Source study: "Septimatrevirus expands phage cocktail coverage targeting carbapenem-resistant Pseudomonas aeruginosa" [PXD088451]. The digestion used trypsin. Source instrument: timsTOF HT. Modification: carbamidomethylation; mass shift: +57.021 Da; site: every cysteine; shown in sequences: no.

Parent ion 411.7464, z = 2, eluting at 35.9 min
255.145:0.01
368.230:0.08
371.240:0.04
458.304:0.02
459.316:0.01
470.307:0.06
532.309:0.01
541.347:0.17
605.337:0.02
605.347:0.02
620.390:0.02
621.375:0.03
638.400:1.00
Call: SPPAVVPR, 0.99
Mods: none; Elemental formula: C37H63N11O10; Precursor error: +2.8 ppm; Share of listed intensity explained: 93%; Bond coverage: 5 of 7; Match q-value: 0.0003; Precursor neutral mass: 821.478 Da; Stretches of unproven order: V6-R8
Interpreted peaks: 255.145 = y2-NH3, 368.230 = y7++, 371.240 = y3, 470.307 = y4, 541.347 = y5, 621.375 = y6-NH3, 638.400 = y6